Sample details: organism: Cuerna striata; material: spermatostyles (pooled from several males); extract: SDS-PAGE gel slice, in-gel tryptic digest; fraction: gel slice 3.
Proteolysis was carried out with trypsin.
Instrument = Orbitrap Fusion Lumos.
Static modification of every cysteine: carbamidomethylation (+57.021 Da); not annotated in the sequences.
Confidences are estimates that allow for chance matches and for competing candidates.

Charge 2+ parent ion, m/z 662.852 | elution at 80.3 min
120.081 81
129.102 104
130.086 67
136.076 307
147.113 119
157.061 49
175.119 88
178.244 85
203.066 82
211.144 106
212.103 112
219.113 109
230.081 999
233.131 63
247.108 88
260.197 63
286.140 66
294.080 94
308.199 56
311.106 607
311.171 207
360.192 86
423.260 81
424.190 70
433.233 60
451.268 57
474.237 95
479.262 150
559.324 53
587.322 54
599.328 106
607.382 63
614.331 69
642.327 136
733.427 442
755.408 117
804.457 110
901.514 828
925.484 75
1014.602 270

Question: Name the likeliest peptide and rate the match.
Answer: YM(ox)LPAPNVYLK (99%)

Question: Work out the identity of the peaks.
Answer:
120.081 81 n/a
129.102 104 y(1)-H2O
130.086 67 y(1)-NH3
136.076 307 immonium Y
147.113 119 y(1)
157.061 49 n/a
175.119 88 n/a
178.244 85 n/a
203.066 82 n/a
211.144 106 int. LP
212.103 112 int. PN
219.113 109 n/a
230.081 999 n/a
233.131 63 n/a
247.108 88 b(2)-CH4SO
260.197 63 y(2)
286.140 66 n/a
294.080 94 n/a
308.199 56 n/a
311.106 607 b(2)
311.171 207 int. PNV
360.192 86 b(3)-CH4SO
423.260 81 y(3)
424.190 70 b(3)
433.233 60 n/a
451.268 57 n/a
474.237 95 int. PNVY
479.262 150 int. PAPNV
559.324 53 n/a
587.322 54 int. PNVYL
599.328 106 n/a
607.382 63 n/a
614.331 69 n/a
642.327 136 int. PAPNVY
733.427 442 y(6)
755.408 117 n/a
804.457 110 y(7)
901.514 828 y(8)
925.484 75 n/a
1014.602 270 y(9)

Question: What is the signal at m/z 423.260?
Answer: m/z 423.260 is due to y(3), that is, the last 3 residues (YLK), charge 1+.

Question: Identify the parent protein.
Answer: Uncharacterized protein (g.16211, A0A1B6GUT6, Cuerna arida), residues 93 to 103.